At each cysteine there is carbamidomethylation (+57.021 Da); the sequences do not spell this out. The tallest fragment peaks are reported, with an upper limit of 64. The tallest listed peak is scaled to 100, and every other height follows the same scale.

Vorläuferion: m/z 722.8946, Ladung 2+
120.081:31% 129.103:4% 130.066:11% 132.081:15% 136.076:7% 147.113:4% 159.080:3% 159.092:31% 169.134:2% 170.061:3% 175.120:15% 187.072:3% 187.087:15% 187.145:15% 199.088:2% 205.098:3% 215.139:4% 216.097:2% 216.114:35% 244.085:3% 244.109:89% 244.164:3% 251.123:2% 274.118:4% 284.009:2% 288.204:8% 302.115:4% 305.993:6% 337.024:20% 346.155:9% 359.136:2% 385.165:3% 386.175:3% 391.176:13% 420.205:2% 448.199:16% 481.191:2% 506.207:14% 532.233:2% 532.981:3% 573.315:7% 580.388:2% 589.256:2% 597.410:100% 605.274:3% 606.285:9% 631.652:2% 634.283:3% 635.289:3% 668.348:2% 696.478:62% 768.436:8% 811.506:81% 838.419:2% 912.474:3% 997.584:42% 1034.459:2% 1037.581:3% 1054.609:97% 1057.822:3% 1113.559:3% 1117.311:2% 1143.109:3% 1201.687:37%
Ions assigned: 175.12 y(1) +R; 288.20 y(2) +L; 597.41 y(5) +PVI; 696.48 y(6) +V; 811.51 y(7) +D; 997.58 y(8) +W; 1054.61 y(9) +G; 1201.69 y(10) +F; 244.11 b(2) +GW; 391.18 b(3) +F; 448.20 b(4) +G; 634.28 b(5) +W; 580.39 y(5)-NH3; 1037.58 y(9)-NH3; 216.11 a(2); 420.21 a(4); 606.29 a(5); 205.10 int(FG); 274.12 int(WD-CO); 302.12 int(WD); 359.14 int(GWD); 506.21 int(FGWD); 120.08 imm F; 159.09 imm W
Candidate peptides:
  GWFGWDVPVILR (0.99)
Modifications: none; Formula: C72H101N17O15; Monoisotopic mass: 1443.7663 Da; Share of listed intensity explained: 78%; Bonds covered: 8 of 11; Neutral mass: 1443.775 Da

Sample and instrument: Sampled organism(s): Homo sapiens. Fragment ions were generated by HCD.